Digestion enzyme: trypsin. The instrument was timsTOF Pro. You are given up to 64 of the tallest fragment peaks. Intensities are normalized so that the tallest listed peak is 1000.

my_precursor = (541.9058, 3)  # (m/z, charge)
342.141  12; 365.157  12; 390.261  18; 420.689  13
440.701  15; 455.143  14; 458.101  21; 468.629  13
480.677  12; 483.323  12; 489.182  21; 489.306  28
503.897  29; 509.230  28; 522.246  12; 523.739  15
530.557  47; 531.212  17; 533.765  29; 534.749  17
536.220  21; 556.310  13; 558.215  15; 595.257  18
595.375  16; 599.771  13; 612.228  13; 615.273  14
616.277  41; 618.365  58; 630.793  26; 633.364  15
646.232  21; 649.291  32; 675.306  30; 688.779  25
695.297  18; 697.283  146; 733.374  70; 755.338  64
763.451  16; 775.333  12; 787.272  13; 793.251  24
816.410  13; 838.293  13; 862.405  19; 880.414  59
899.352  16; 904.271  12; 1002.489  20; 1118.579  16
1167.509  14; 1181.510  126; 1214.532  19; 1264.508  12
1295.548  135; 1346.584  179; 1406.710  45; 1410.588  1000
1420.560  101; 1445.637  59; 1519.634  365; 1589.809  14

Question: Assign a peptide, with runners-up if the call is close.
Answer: {"NVDNDWM[Oxidation]DEVKDK": "99%"}

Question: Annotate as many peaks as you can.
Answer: 440.701 = y7(2+), 489.306 = y4, 536.220 = p-17(3+), 558.215 = b5, 697.283 = y11-17(2+), 733.374 = y6, 755.338 = y12(2+), 816.410 = y7-64, 862.405 = y7-18, 880.414 = y7, 1002.489 = y8-64, 1181.510 = y9, 1295.548 = y10, 1346.584 = y11-64, 1410.588 = y11